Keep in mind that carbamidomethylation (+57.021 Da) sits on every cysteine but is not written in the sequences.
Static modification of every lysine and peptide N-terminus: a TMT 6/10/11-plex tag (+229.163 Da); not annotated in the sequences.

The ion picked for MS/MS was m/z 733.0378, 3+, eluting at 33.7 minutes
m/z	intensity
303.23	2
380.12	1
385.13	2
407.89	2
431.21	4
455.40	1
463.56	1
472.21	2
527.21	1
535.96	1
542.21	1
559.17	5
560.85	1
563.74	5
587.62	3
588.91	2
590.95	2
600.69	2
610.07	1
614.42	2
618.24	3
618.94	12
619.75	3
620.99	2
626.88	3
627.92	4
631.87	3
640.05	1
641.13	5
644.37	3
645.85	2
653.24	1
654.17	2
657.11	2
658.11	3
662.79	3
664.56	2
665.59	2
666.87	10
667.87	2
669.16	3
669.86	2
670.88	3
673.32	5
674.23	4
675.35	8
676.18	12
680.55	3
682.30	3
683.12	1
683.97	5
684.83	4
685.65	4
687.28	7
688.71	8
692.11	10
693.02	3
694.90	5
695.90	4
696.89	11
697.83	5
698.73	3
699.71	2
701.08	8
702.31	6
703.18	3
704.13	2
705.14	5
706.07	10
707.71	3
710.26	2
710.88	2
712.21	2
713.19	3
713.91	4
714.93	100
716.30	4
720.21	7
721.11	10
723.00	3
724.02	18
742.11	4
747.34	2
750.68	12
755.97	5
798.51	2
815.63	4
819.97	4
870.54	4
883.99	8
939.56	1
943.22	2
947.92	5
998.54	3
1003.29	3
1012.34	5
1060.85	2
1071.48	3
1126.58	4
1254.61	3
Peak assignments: 431.21: y3+ +QQR; 559.17: y4+ +Q; 687.28: y5+ +Q; 472.21: y7++ +QQ; 1071.48: y8+ +Q; 870.54: b5+; 998.54: b6+ +Q; 1126.58: b7+ +Q; 1254.61: b8+ +Q; 692.11: b9++ +Q; 618.94: b8-H2O++
Peptide: QQQQQQQQQQQQQQR
Confidence: probable
Mods: only the fixed ones
Precursor mass error: -1.4 ppm
Explained intensity: 11%
Bond coverage: 8 of 14
Order not fixed by the main ion series: Q1-Q5, Q13-R15

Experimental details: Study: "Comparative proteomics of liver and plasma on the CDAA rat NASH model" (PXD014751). The sample was sourced from Rattus norvegicus. The sample: strain: Han Wistar (RjHan:WI); time: 12 weeks on diet; diet: CDAA and CSAA animals mixed in one TMT plex. Enzymatic digestion was performed using trypsin. Instrument and fragmentation method: Orbitrap Fusion Lumos, CID. MS2 resolution: low (0.5 m/z tolerance).